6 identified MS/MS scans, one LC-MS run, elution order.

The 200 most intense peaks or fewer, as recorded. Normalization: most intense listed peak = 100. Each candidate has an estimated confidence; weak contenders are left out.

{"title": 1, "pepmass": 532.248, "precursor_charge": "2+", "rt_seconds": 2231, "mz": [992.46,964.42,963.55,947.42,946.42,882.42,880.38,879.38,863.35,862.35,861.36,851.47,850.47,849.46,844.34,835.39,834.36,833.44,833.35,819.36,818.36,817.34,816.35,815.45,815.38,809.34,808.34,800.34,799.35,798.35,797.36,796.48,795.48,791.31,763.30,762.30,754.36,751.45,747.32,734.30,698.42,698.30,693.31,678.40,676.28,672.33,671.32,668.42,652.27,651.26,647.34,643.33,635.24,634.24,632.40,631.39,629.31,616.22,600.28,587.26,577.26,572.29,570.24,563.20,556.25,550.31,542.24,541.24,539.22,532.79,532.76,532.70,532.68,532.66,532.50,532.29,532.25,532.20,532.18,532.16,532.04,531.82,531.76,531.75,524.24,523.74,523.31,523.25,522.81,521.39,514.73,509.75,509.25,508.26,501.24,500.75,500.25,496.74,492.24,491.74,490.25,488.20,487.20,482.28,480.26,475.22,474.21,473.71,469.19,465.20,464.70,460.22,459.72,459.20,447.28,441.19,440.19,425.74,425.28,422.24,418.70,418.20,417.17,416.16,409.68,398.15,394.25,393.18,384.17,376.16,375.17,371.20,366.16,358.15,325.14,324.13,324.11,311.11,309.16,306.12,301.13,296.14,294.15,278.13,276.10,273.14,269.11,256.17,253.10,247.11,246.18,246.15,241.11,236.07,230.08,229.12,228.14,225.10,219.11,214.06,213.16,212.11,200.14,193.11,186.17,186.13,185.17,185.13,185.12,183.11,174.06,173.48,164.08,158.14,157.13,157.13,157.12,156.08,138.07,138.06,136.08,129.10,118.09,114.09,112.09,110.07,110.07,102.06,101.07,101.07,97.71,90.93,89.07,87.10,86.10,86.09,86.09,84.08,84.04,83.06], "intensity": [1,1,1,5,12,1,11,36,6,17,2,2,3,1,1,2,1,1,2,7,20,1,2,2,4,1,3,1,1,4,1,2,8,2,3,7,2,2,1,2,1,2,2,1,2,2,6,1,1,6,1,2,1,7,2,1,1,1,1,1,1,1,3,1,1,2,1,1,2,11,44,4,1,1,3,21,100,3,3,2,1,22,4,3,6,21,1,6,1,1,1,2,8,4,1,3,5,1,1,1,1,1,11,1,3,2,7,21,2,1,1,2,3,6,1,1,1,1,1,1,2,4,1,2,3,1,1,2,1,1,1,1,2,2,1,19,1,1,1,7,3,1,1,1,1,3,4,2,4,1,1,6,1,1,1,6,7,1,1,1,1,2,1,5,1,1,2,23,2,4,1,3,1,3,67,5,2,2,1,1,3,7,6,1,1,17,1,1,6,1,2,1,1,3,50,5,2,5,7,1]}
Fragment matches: 118.09 y1 +V, 246.15 y2 +Q, 393.18 y3 +M(+15.99), 556.25 y4 +Y, 693.31 y5 +H, 808.34 y6 +D, 879.38 y7 +A, 440.19 y7(2+), 992.46 y8 +I, 496.74 y8(2+), 185.13 b2 +AI, 256.17 b3 +A, 371.20 b4 +D, 508.26 b5 +H, 671.32 b6 +Y, 818.36 b7 +M(+15.99), 409.68 b7(2+), 946.42 b8 +Q, 473.71 b8(2+), 228.14 y2-H2O, 229.12 y2-NH3, 376.16 y3-NH3, 539.22 y4-NH3, 629.31 y5-CH4SO, 676.28 y5-NH3, 791.31 y6-NH3, 815.38 y7-CH4SO, 861.36 y7-H2O, 862.35 y7-NH3, 490.25 b5-H2O, 754.36 b7-CH4SO, 800.34 b7-H2O, 882.42 b8-CH4SO, 464.70 b8-H2O(2+), 465.20 b8-NH3(2+), 157.13 a2, 480.26 a5, 643.33 a6, 500.25 p-CH4SO(2+), 523.25 p-H2O(2+), 523.74 p-NH3(2+), 532.25 p(2+), 225.10 int(DH-CO), 253.10 int(DH), 273.14 int(HY-CO), 276.10 int(M(+15.99)Q), 301.13 int(HY), 311.11 int(YM(+15.99)), 324.13 int(ADH), 416.16 int(DHY), 487.20 int(ADHY), 563.20 int(DHYM(+15.99)), 84.04 imm Q-NH3, 86.10 imm L/I, 101.07 imm Q, 110.07 imm H, 136.08 imm Y, 87.10 imm L/I isotope, 158.14 a2 isotope, 186.13 b2 isotope, 325.14 int(ADH) isotope, 417.17 int(DHY) isotope, 474.21 b8(2+) isotope, 488.20 int(ADHY) isotope, 500.75 p-CH4SO(2+) isotope, 524.24 p-NH3(2+) isotope, 672.33 b6 isotope, 809.34 y6 isotope, 819.36 b7 isotope, 863.35 y7-NH3 isotope, 880.38 y7 isotope, 947.42 b8 isotope
Sequence: AIADHYM(+15.99)QV (very high, 99%)
Modifications: oxidation on M7 | Backbone bonds with an ion: 8 of 8 | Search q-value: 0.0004

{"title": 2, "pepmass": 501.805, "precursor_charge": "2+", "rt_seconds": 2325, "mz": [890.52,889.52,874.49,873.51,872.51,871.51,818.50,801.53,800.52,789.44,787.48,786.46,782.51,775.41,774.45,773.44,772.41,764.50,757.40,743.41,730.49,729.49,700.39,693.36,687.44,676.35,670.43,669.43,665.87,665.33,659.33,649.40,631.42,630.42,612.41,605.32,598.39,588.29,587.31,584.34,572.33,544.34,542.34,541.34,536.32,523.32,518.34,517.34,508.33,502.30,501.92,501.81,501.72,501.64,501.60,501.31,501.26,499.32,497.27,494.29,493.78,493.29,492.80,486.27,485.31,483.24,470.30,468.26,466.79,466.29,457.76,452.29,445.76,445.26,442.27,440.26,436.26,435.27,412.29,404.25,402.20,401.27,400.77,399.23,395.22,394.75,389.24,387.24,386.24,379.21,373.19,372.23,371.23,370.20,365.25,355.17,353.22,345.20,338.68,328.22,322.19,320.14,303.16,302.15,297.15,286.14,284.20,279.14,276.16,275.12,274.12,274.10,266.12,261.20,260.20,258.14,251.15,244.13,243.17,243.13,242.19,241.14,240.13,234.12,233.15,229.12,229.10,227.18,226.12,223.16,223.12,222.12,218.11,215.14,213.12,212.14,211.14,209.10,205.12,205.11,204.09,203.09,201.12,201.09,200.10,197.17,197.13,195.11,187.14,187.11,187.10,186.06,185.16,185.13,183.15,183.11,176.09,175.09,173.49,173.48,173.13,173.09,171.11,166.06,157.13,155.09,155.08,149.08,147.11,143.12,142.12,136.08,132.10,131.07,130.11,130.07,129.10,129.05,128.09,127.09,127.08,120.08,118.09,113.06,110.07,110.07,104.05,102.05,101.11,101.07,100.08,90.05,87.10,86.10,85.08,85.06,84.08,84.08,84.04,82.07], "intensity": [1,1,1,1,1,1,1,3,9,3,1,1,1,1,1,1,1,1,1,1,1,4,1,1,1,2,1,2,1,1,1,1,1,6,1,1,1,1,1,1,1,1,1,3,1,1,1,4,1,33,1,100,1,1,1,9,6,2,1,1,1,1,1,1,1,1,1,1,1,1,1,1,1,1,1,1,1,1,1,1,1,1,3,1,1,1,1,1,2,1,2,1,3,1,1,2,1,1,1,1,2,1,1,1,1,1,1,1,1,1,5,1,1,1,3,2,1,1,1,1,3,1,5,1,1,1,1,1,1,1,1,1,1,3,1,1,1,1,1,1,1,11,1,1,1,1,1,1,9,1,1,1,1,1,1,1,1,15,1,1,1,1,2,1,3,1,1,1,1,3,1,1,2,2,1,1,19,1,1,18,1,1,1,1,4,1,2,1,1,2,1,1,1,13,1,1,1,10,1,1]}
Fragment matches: 132.10 y1 +I, 260.20 y2 +K, 389.24 y3 +E, 517.34 y4 +K, 630.42 y5 +I, 729.49 y6 +V, 365.25 y6(2+), 800.52 y7 +A, 400.77 y7(2+), 466.29 y8(2+) +M, 203.09 b2 +AM, 274.12 b3 +A, 373.19 b4 +V, 486.27 b5 +I, 743.41 b7 +KE, 871.51 b8 +K, 436.26 b8(2+), 242.19 y2-H2O, 243.17 y2-NH3, 371.23 y3-H2O, 499.32 y4-H2O, 612.41 y5-H2O, 782.51 y7-H2O, 175.09 a2, 345.20 a4, 492.80 p-H2O(2+), 493.29 p-NH3(2+), 501.81 p(2+), 143.12 int(AV-CO), 171.11 int(AV), 240.13 int(KE-H2O), 258.14 int(KE), 284.20 int(AVI), 302.15 int(MAV), 386.24 int(KEK), 412.29 int(AVIK), 470.30 int(VIKE), 84.04 imm E-H2O, 84.08 imm K-NH3, 86.10 imm L/I, 101.11 imm K, 102.05 imm E, 104.05 imm M, 85.08 imm K-NH3 isotope, 87.10 imm L/I isotope, 176.09 a2 isotope, 204.09 b2 isotope, 241.14 int(KE-H2O) isotope, 261.20 y2 isotope, 275.12 b3 isotope, 372.23 y3-H2O isotope, 387.24 int(KEK) isotope, 401.27 y7(2+) isotope, 466.79 y8(2+) isotope, 502.30 p(2+) isotope, 518.34 y4 isotope, 631.42 y5 isotope, 730.49 y6 isotope, 801.53 y7 isotope, 872.51 b8 isotope, 873.51 b8 2nd isotope
Sequence: AMAVIKEKI (very high, 99%)
Modifications: none | Backbone bonds with an ion: 8 of 8 | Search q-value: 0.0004
Another precursor seems to contribute: TLLAHIHQA, 2+, precursor 502.29. Ions: 90.05 y1, 215.14 b2, 218.11 y2, 328.22 b3, 355.17 y3, 468.26 y4, 536.32 b5, 605.32 y5, 649.40 b6, 676.35 y6, 786.46 b7, 789.44 y7

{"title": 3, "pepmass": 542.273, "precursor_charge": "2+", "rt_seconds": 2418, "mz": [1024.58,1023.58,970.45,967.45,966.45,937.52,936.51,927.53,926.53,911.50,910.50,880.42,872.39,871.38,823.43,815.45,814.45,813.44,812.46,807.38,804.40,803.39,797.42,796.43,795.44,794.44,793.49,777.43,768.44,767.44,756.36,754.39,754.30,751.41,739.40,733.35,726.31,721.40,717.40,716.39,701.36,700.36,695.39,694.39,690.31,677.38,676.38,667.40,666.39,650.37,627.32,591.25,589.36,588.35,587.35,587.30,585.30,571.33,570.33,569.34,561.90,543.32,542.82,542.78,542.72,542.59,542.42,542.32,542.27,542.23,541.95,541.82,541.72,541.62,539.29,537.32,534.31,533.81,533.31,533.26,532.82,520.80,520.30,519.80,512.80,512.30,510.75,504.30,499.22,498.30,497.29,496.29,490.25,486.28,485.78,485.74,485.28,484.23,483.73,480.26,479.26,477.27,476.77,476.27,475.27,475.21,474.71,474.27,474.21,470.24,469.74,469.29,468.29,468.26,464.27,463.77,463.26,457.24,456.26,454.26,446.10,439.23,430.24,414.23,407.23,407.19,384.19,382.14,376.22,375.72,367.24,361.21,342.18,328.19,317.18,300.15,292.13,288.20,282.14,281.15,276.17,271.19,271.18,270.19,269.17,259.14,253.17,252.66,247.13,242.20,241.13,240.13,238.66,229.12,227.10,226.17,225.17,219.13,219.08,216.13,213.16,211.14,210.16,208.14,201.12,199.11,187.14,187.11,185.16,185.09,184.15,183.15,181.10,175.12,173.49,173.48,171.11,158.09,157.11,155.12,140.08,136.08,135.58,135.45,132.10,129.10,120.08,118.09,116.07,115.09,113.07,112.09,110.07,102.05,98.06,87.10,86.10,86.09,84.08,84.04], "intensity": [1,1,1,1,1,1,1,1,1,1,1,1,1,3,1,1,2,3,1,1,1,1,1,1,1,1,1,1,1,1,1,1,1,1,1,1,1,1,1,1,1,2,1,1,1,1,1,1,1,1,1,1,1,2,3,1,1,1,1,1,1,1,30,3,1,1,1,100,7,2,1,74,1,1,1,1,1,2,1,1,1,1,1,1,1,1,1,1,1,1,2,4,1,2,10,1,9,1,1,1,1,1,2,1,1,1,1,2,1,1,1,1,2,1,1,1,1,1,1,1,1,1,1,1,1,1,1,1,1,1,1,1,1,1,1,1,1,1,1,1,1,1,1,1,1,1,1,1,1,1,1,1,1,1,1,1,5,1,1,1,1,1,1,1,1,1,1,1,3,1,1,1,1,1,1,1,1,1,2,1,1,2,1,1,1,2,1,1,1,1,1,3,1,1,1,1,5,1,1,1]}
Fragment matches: 118.09 y1 +V, 281.15 y2 +Y, 499.22 y4 +M(+15.99)A, 627.32 y5 +K, 756.36 y6 +E, 871.38 y7 +D, 970.45 y8 +V, 485.74 y8(2+), 213.16 b2 +LV, 328.19 b3 +D, 803.39 b7, 966.45 b8 +Y, 483.73 b8(2+), 807.38 y7-CH4SO, 739.40 b7-CH4SO, 185.16 a2, 533.26 p-H2O(2+), 542.27 p(2+), 84.04 imm E-H2O, 84.08 imm K-NH3, 86.10 imm L/I, 102.05 imm E, 136.08 imm Y, 87.10 imm L/I isotope, 484.23 b8(2+) isotope, 804.40 b7 isotope, 872.39 y7 isotope, 967.45 b8 isotope
Sequence: LVDEKM(+15.99)AYV (very high, 99%)
Modifications: oxidation on M6 | Backbone bonds with an ion: 7 of 8 | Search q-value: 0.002
Another precursor seems to contribute: RLPEPTTRL, 2+, precursor 541.82. Ions: 132.10 y1, 270.19 b2, 288.20 y2, 367.24 b3, 496.29 b4, 587.35 y5, 694.39 b6, 716.39 y6, 795.44 b7, 813.44 y7, 926.53 y8

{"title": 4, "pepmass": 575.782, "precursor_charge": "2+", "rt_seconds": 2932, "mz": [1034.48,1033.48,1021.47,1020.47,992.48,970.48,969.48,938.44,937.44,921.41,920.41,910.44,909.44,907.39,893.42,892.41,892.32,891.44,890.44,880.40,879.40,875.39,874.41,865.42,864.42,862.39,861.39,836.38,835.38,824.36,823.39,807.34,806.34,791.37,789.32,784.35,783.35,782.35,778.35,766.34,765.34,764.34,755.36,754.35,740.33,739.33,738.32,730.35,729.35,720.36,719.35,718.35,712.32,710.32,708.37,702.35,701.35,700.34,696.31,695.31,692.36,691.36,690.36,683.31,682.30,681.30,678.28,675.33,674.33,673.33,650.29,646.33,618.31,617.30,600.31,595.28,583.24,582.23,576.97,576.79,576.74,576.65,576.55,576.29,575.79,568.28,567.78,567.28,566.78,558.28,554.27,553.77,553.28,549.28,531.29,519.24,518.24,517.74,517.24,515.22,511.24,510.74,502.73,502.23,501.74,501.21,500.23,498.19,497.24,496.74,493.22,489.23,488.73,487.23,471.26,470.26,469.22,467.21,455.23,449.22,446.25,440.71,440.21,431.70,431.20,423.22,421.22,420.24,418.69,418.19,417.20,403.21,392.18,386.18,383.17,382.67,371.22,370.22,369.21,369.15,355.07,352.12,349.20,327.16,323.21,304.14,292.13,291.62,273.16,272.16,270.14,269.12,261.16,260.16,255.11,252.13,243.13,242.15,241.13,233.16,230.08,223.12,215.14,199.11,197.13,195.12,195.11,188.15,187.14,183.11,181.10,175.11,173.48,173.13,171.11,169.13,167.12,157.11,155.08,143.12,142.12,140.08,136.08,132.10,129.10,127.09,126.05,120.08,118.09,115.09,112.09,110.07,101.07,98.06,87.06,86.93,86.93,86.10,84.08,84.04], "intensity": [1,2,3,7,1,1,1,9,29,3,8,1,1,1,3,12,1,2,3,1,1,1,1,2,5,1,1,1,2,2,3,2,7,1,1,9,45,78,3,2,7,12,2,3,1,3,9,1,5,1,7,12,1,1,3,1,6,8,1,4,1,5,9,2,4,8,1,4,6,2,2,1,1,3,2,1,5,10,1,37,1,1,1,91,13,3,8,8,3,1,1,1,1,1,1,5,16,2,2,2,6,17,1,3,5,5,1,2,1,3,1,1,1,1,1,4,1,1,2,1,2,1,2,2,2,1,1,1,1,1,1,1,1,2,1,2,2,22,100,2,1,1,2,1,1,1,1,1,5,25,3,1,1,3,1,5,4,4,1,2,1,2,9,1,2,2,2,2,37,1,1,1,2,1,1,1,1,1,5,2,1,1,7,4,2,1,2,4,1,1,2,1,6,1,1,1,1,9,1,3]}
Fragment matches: 118.09 y1 +V, 175.11 y2 +G, 272.16 y3 +P, 369.21 y4 +P, 470.26 y5 +T, 304.14 b2 +RM(+15.99), 467.21 b3 +Y, 582.23 b4 +D, 681.30 b5 +V, 782.35 b6 +T, 879.40 b7 +P, 440.21 b7(2+), 488.73 b8(2+) +P, 1033.48 b9 +G, 517.24 b9(2+), 403.21 b3-CH4SO, 518.24 b4-CH4SO, 617.30 b5-CH4SO, 718.35 b6-CH4SO, 764.34 b6-H2O, 382.67 b6-H2O(2+), 861.39 b7-H2O, 431.20 b7-H2O(2+), 969.48 b9-CH4SO, 754.35 a6, 566.78 p-H2O(2+), 127.09 int(PG-CO), 155.08 int(PG), 167.12 int(PP-CO), 171.11 int(TP-CO), 181.10 int(TP-H2O), 195.11 int(PP), 199.11 int(TP), 252.13 int(PPG), 112.09 imm R-NH3, 136.08 imm Y, 273.16 y3 isotope, 370.22 y4 isotope, 371.22 y4 2nd isotope, 383.17 b6-H2O(2+) isotope, 431.70 b7-H2O(2+) isotope, 440.71 b7(2+) isotope, 471.26 y5 isotope, 489.23 b8(2+) isotope, 517.74 b9(2+) isotope, 519.24 b4-CH4SO isotope, 583.24 b4 isotope, 618.31 b5-CH4SO isotope, 682.30 b5 isotope, 683.31 b5 2nd isotope, 719.35 b6-CH4SO isotope, 720.36 b6-CH4SO 2nd isotope, 755.36 a6 isotope, 765.34 b6-H2O isotope, 766.34 b6-H2O 2nd isotope, 783.35 b6 isotope, 784.35 b6 2nd isotope, 862.39 b7-H2O isotope, 880.40 b7 isotope, 970.48 b9-CH4SO isotope, 1034.48 b9 isotope
Sequence: RM(+15.99)YDVTPPGV (very high, 99%)
Modifications: oxidation on M2 | Backbone bonds with an ion: 8 of 9 | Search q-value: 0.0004
Another precursor seems to contribute: TLNDREYQL, 2+, precursor 576.29. Ions: 132.10 y1, 215.14 b2, 260.16 y2, 423.22 y3, 600.31 b5, 708.37 y5, 729.35 b6, 823.39 y6, 892.41 b7, 937.44 y7, 1020.47 b8

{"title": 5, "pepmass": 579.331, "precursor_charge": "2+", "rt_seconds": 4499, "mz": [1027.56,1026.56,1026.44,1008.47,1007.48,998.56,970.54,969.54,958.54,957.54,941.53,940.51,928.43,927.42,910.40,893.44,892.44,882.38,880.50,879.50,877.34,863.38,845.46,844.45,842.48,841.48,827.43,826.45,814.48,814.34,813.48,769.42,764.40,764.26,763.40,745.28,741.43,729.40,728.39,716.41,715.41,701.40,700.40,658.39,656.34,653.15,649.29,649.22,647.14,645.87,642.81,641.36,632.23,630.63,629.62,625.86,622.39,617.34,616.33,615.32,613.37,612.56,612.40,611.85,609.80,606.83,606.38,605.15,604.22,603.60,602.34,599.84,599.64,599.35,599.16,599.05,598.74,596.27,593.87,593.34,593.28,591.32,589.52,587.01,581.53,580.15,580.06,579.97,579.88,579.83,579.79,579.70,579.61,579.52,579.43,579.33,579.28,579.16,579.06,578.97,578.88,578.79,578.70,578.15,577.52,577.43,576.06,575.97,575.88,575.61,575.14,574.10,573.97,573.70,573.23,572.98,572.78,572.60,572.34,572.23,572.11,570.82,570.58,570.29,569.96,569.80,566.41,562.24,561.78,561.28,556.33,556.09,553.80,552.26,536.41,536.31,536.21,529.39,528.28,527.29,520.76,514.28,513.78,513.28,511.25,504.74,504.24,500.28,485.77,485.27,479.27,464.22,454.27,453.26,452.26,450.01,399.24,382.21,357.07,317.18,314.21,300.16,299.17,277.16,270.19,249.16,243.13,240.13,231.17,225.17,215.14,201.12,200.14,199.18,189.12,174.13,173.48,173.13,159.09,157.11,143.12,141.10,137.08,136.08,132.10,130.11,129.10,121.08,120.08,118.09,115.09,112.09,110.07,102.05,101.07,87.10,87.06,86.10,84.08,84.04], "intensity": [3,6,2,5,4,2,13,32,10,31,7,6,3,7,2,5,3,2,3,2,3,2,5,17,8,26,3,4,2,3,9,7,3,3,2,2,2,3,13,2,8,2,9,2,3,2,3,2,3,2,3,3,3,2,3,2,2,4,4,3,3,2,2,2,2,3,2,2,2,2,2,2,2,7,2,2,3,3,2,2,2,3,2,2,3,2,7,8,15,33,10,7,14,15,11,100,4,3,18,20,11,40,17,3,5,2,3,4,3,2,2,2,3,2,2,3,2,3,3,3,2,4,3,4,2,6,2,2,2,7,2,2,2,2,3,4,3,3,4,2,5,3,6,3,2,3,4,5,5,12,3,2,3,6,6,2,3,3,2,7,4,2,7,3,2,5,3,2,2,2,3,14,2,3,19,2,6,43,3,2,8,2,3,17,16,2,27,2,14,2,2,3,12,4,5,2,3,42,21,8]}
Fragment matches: 132.10 y1 +L, 189.12 y2 +G, 317.18 y3 +Q, 715.41 y6 +REI, 844.45 y7 +E, 957.54 y8 +L, 479.27 y8(2+), 201.12 b2 +SL, 314.21 b3 +L, 599.35 b5 +ER, 728.39 b6 +E, 841.48 b7 +I, 969.54 b8 +Q, 485.27 b8(2+), 1026.56 b9 +G, 513.78 b9(2+), 299.17 y3-H2O, 300.16 y3-NH3, 826.45 y7-H2O, 827.43 y7-NH3, 940.51 y8-NH3, 173.13 a2, 700.40 a6, 813.48 a7, 998.56 a9, 570.82 p-NH3(2+), 579.33 p(2+), 215.14 int(LE-CO), 243.13 int(LE), 399.24 int(LER), 527.29 int(REIQ), 528.28 int(LERE), 84.04 imm E-H2O, 86.10 imm L/I, 101.07 imm Q, 102.05 imm E, 112.09 imm R-NH3, 87.10 imm L/I isotope, 174.13 a2 isotope, 485.77 b8(2+) isotope, 514.28 b9(2+) isotope, 701.40 a6 isotope, 716.41 y6 isotope, 729.40 b6 isotope, 814.48 a7 isotope, 842.48 b7 isotope, 845.46 y7 isotope, 958.54 y8 isotope, 970.54 b8 isotope, 1027.56 b9 isotope
Sequence: SLLEREIQGL (very high, 99%)
Modifications: none | Backbone bonds with an ion: 8 of 9 | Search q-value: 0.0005

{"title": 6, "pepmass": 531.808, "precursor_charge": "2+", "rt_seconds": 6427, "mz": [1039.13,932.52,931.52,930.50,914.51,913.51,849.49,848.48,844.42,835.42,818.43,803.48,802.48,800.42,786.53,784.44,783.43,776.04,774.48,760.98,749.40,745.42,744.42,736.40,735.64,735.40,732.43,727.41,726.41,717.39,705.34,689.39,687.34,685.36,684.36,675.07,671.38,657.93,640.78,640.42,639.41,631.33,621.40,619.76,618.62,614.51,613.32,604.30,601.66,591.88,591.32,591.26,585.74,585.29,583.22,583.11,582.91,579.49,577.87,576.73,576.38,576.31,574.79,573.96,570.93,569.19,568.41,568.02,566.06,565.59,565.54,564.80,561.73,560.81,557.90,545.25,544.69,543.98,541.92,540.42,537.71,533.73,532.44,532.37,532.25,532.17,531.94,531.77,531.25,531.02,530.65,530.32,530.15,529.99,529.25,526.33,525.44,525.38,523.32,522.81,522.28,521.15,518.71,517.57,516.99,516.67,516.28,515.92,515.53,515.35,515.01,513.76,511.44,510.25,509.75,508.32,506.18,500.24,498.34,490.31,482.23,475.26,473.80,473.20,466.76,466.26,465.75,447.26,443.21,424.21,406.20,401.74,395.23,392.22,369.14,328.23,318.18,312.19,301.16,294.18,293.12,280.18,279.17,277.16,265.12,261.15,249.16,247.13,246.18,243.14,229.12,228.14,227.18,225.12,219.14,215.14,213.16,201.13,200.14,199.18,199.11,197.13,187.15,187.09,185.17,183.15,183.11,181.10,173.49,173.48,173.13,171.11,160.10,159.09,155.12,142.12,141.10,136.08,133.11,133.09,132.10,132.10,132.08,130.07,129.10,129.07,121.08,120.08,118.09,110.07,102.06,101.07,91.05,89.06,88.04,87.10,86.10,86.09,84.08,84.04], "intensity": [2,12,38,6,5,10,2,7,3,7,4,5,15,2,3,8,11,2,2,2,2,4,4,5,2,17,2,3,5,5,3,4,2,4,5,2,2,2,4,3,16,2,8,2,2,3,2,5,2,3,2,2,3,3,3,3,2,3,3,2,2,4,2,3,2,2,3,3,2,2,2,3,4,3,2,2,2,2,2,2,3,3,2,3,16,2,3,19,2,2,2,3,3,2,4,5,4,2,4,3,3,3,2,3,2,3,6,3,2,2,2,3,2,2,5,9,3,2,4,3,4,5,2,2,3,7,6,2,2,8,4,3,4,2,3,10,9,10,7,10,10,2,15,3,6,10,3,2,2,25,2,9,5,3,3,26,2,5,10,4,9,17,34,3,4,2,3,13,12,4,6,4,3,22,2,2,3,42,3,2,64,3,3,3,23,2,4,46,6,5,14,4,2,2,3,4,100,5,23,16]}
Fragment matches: 132.10 y1 +I, 261.15 y2 +E, 424.21 y3 +Y, 735.40 y6 +PTL, 848.48 y7 +L, 215.14 b2 +TL, 328.23 b3 +L, 526.33 b5 +PT, 639.41 b6 +L, 802.48 b7 +Y, 931.52 b8 +E, 243.14 y2-H2O, 406.20 y3-H2O, 717.39 y6-H2O, 197.13 b2-H2O, 508.32 b5-H2O, 621.40 b6-H2O, 913.51 b8-H2O, 187.15 a2, 774.48 a7, 522.81 p-H2O(2+), 171.11 int(PT-CO), 181.10 int(PT-H2O), 199.11 int(PT), 199.18 int(LL-CO), 227.18 int(LL), 249.16 int(LY-CO), 265.12 int(YE-CO), 277.16 int(LY), 293.12 int(YE), 294.18 int(LPT-H2O), 312.19 int(LPT), 475.26 int(PTLY), 604.30 int(PTLYE), 84.04 imm E-H2O, 86.10 imm L/I, 102.06 imm E, 136.08 imm Y, 87.10 imm L/I isotope, 133.11 y1 isotope, 640.42 b6 isotope, 736.40 y6 isotope, 803.48 b7 isotope, 849.49 y7 isotope, 914.51 b8-H2O isotope, 932.52 b8 isotope
Sequence: TLLPTLYEI (very high, 99%)
Modifications: none | Backbone bonds with an ion: 6 of 8 | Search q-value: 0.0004

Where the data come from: Material from Homo sapiens was analysed. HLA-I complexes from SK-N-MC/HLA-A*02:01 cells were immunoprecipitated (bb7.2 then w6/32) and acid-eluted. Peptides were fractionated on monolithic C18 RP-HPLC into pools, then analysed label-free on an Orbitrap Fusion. The sample: run type: fraction series; strain: SK-N-MC expressing HLA-A*02:01; material: cells; health: Ewing sarcoma; treatment: interferon gamma; dose: 100 IU/mL; time: 24 h; extract: HLA class I peptides (bb7.2 immunoprecipitation); fraction: 7. The workflow contained no protease digestion step. Peptides were fragmented with HCD and the spectra were recorded on Orbitrap Fusion.